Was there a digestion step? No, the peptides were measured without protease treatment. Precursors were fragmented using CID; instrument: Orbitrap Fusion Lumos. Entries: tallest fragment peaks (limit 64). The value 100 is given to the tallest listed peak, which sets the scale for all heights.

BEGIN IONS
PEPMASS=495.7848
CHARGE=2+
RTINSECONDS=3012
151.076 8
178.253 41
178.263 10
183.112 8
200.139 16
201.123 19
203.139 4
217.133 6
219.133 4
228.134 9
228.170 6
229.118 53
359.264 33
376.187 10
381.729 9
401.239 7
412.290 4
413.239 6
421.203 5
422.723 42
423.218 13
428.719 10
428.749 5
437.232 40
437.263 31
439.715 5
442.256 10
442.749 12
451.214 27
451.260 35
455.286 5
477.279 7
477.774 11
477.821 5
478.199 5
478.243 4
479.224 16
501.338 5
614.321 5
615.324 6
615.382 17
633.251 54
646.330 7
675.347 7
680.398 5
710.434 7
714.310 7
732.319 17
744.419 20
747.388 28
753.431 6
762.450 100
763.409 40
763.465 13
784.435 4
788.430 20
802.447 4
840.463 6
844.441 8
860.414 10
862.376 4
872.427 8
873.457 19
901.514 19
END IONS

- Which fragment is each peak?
  203.139 -> y2, 501.338 -> y5, 615.382 -> y6, 762.450 -> y7, 381.729 -> y7^2, 229.118 -> b2, 376.187 -> b3, 675.347 -> b6, 788.430 -> b7, 901.514 -> b8, 451.260 -> b8^2, 442.256 -> b8-H2O^2, 442.749 -> b8-NH3^2, 201.123 -> a2, 412.290 -> internal GKLL

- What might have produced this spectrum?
  VEFNGKLLA, secure, 99%
Probable second peptide in the scan: FPGSEDVKL/2 at m/z 496.26, with 359.264 -> y3, 633.251 -> b6, 732.319 -> b7, 747.388 -> y7, 844.441 -> y8, 860.414 -> b8